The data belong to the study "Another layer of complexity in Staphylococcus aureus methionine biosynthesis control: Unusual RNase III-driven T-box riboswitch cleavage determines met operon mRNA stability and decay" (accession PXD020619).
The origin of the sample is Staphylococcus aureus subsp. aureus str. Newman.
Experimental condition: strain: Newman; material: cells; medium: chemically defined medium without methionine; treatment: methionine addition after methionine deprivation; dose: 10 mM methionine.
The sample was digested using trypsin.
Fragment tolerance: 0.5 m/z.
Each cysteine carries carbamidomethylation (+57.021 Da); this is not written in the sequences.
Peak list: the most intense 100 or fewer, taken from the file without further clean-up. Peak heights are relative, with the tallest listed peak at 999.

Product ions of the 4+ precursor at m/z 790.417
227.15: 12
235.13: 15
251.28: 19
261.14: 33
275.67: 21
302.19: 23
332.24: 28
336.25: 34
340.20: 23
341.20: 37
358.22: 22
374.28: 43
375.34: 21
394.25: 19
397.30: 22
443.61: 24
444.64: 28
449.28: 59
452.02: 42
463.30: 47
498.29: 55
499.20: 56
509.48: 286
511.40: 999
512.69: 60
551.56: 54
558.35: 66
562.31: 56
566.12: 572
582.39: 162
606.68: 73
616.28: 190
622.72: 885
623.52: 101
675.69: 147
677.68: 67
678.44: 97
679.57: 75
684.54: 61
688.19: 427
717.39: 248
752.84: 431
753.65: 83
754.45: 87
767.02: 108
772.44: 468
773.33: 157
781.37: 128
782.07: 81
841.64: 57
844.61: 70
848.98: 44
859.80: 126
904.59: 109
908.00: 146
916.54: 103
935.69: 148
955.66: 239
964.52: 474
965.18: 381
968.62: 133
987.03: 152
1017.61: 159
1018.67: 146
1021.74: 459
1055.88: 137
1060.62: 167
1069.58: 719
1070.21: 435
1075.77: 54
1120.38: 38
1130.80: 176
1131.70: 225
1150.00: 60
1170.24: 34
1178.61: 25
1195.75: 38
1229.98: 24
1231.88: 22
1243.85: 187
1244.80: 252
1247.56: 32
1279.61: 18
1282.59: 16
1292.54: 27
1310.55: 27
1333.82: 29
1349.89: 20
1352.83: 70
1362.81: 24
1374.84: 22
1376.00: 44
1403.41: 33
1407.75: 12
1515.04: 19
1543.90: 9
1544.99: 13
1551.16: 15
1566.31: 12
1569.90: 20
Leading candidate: SLTGGCPMGPYIVTK[Label:13C(6)15N(2)]DELPLPENVNIVTK[Label:13C(6)15N(2)] [almost certain]
Modifications: a heavy SILAC label on K15 and a heavy SILAC label on K29
Molecular formula: C127[13C]12H228N30[15N]4O44S2
Share of listed intensity explained: 33%
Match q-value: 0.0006
From protein: Uncharacterized protein SAV0968 (SAV0968, Q99VC2)
Organism: Staphylococcus aureus
Measured neutral mass: 3157.639 Da
Order not shown by the fragments: S1-L2, G4-C6, M8-G9, P10-V13, T14-E17, P19-L20, P21-V24, N25-K29
Fragment matches: b3 (302.19), y9^2+ (511.40), y5 (582.39), y11^2+ (616.28), y20^3+ (767.02), y16-18^2+ (904.59), b17^2+ (908.00), b18-18^2+ (955.66), b18^2+ (964.52), y27^3+ (987.03), y9 (1021.74), b20-18^2+ (1060.62), b20^2+ (1069.58), y20^2+ (1150.00), y11 (1231.88), y22^2+ (1243.85), y23^2+ (1292.54), b13 (1333.82)